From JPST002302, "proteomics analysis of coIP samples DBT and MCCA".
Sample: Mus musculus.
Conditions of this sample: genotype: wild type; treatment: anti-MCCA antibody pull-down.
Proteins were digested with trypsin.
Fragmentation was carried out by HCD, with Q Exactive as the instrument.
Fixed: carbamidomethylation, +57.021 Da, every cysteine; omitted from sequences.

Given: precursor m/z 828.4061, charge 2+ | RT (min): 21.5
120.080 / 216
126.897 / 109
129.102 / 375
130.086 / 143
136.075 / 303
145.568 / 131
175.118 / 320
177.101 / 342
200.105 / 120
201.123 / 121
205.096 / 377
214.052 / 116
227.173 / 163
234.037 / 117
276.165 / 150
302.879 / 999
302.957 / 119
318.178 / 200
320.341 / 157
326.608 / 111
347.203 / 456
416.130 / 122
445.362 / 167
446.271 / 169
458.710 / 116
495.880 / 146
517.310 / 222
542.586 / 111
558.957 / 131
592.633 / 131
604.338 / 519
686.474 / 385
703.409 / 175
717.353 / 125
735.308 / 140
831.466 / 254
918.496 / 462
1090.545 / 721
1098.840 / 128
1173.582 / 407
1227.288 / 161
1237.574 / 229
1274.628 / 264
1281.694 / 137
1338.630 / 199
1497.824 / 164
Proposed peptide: GFLTM[Oxidation]GDSQVSAVATR
How sure: 99%
Modified residues: oxidation on M5 | Chemical formula: C69H114N20O25S | Theoretical neutral mass: 1654.7985 Da | Precursor error: -0.5 ppm | Bond coverage: 13 of 15
Marked peaks: [(1090.545, "y11"), (604.338, "y6"), (918.496, "y9"), (347.203, "y3"), (1173.582, "y12-CH4SO"), (205.096, "b2"), (177.101, "a2"), (175.118, "y1"), (1274.628, "y13-CH4SO"), (831.466, "y8"), (1237.574, "y12"), (517.310, "y5"), (120.080, "immonium F"), (318.178, "b3"), (1338.630, "y13"), (703.409, "y7"), (446.271, "y4"), (276.165, "y2"), (717.353, "y14-H2O++")]